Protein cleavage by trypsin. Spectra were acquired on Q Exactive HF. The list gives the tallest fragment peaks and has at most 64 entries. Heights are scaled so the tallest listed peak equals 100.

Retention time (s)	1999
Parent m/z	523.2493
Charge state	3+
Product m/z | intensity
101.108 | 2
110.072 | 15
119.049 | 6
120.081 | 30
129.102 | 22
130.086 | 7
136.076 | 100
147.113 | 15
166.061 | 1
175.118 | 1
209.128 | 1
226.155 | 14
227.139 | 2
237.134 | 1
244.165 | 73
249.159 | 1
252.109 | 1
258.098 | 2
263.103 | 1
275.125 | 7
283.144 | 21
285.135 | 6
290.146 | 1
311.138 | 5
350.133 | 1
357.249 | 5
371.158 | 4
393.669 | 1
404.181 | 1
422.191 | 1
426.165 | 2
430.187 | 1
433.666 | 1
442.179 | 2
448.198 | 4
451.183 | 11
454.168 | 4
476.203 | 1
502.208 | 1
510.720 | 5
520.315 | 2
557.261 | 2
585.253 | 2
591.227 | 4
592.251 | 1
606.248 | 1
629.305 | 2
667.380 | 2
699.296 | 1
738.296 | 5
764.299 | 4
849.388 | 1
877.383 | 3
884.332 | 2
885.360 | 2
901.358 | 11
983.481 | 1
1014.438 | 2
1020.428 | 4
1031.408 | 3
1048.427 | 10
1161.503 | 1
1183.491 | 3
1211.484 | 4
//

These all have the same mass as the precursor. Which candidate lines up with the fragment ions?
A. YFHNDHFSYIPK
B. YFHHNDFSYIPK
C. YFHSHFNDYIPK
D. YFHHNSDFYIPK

D.

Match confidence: near certain, 99%
Marked peaks: 136.076 -> immonium Y, 244.165 -> y2, 120.081 -> immonium F, 129.102 -> y1-H2O, 283.144 -> a2, 110.072 -> immonium H, 147.113 -> y1, 226.155 -> y2-H2O, 451.183 -> b7 2+, 901.358 -> b7, 1048.427 -> b8, 130.086 -> y1-NH3, 275.125 -> int. HH, 285.135 -> int. FH, 357.249 -> y3, 311.138 -> b2, 454.168 -> int. HNSD, 448.198 -> b3, 1211.484 -> b9, 1020.428 -> a8, 1183.491 -> a9, 1031.408 -> b8-NH3, 426.165 -> int. DFY, 101.108 -> immonium K, 667.380 -> y5, 227.139 -> y2-NH3, 629.305 -> y10 2+, 520.315 -> y4, 557.261 -> a4, 585.253 -> b4, 442.179 -> b7-H2O 2+, 884.332 -> b7-NH3, 476.203 -> int. HHNS, 252.109 -> int. HN, 699.296 -> b5, 393.669 -> b6 2+, 606.248 -> b9 2+, 430.187 -> b3-H2O, 263.103 -> int. DF, 422.191 -> int. FHH, 983.481 -> y8, 350.133 -> int. SDF